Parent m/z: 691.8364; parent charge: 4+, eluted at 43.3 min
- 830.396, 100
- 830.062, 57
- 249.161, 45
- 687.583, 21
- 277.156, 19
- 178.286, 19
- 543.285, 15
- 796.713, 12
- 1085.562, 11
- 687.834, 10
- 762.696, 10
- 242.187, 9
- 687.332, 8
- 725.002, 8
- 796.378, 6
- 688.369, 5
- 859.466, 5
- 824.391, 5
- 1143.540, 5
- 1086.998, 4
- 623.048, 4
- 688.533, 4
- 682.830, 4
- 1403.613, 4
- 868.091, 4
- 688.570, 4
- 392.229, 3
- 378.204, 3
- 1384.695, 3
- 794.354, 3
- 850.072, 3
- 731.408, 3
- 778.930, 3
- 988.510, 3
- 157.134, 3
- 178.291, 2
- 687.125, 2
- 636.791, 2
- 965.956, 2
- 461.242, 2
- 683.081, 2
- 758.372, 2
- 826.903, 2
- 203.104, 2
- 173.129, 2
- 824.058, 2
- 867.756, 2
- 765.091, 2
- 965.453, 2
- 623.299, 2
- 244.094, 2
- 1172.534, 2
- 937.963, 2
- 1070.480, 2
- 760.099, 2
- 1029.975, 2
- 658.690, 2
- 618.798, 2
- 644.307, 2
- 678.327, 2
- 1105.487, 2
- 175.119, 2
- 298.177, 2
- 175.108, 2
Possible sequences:
1. YITTLNENYHMPAMPEGAEEGIRK 0.99
Modifications: none; Theoretical neutral mass: 2763.2996 Da; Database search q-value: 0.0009; Species: Escherichia coli; Measured neutral mass: 2763.316 Da; Cleavage: one end was not made by the enzyme
Matched peaks:
y6 731.408
y8 859.466
y9 988.510
y10 1085.562
y10 2+ 543.285
y13 1384.695
y14 2+ 758.372
y15 2+ 826.903
y17 2+ 965.453
y18 2+ 1029.975
y19 2+ 1086.998
y19 3+ 725.002
y20 2+ 1143.540
y20 3+ 762.696
y21 3+ 796.378
y22 3+ 830.062
y23 3+ 867.756
b2 277.156
b3 378.204
b4-H2O 461.242
b6-H2O 688.369
a2 249.161
precursor-H2O 4+ 687.332
precursor-NH3 4+ 687.583
int. TT-CO 175.108
int. TT 203.104
int. NE 244.094
precursor-NH3 4+ M+1 687.834
y21 3+ M+1 796.713
y22 3+ M+1 830.396
y23 3+ M+1 868.091
y17 2+ M+1 965.956

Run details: Organism of origin: Escherichia coli. The sample: fraction: peptide SEC fraction 7. Proteins were proteolysed with trypsin. The instrument was Orbitrap Fusion Lumos, and the fragmentation method was HCD.